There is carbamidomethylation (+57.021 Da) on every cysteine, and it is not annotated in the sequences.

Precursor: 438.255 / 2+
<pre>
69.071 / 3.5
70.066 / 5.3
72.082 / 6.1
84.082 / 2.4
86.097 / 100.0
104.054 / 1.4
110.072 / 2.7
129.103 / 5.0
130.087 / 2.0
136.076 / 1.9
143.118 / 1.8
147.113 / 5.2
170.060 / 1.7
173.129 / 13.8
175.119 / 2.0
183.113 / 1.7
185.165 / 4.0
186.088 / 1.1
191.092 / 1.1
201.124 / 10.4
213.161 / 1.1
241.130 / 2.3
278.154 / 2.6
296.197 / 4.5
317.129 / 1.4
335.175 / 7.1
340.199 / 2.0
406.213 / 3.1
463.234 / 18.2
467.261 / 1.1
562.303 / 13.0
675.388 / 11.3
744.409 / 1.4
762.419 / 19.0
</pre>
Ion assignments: immonium L/I 86.097, y8 762.419, y5 463.234, a2 173.129, y6 562.303, y7 675.388, b2 201.124, y3 335.175, immonium V 72.082, y1 147.113, y1-H2O 129.103, b3-H2O 296.197, internal LV-CO 185.165, y4 406.213, y2 278.154, immonium K-NH3 84.082, y1-NH3 130.087, b2-H2O 183.113, y8-H2O 744.409, immonium M 104.054, internal GAGM 317.129, internal GAG 186.088, internal LV 213.161
ID: ISLVGAGMK
Estimated probability: 99%
Lower-ranked matches: -
Elemental formula: C38H70N10O11S
Calculated mass: 874.4946 Da
Explained intensity: 90%
Cleavages seen: 8 of 8
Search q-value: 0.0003
From protein: Aspartokinase (ask1, A0ABY3Z3I3)
Location: 348-356
Species: Streptomyces rimosus
Precursor neutral mass: 874.495 Da
Residues the ladder does not order: none

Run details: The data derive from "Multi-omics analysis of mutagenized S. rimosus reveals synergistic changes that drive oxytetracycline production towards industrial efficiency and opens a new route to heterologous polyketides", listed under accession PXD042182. The sample analysed here came from Streptomyces rimosus subsp. rimosus. Conditions of this sample: material: cells. Proteolysis: trypsin. The mass spectrometer was Q Exactive HF. Peaks come from MaxQuant's processed lists, in which most multiply charged fragments are given as 1+.